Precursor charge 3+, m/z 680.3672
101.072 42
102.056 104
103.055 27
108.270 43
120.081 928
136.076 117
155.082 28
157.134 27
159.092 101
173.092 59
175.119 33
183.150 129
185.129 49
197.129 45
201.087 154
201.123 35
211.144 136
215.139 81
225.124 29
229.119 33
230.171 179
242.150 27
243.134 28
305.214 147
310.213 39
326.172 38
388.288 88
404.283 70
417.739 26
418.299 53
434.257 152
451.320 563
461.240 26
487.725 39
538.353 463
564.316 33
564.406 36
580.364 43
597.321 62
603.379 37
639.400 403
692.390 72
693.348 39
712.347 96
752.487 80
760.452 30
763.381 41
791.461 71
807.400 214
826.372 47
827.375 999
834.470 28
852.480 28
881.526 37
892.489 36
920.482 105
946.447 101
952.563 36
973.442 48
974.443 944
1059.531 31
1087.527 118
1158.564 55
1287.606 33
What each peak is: y_1 +K[TMTpro] = 451.320, y_2 +S = 538.353, y_3 +T = 639.400, y_4 +L = 752.487, y_5 +E = 881.526, y_6 +A = 952.563, b_1 +[TMTpro]-E = 434.257, b_2 +Y = 597.321, b_3 +D = 712.347, b_4 +D = 827.375, b_5 +F = 974.443, b_6 +I = 1087.527, b_7 +A = 1158.564, b_8 +E = 1287.606, a_5 = 946.447, a_6 = 1059.531, IA-CO internal = 157.134, AE-CO internal = 173.092, IA internal = 185.129, LT-H2O internal = 197.129, AE internal = 201.087, LT internal = 215.139, EL-H2O internal = 225.124, EL internal = 243.134, FIAE internal = 461.240, Imm-E = 102.056, Imm-F = 120.081, Imm-Y = 136.076, tag ion = 305.214
Match: [TMTpro]-EYDDFIAELTSK[TMTpro]
P(correct): 99%
Formula: C80[13C]14H145N15[15N]4O30 | Explained intensity: 74% | Cleavages seen: 11 of 11

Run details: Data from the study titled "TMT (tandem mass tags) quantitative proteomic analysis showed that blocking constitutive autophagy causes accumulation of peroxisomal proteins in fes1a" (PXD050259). Organism of origin: Arabidopsis thaliana. The proteins were cleaved with trypsin. Instrument and fragmentation method: Q Exactive HF, HCD.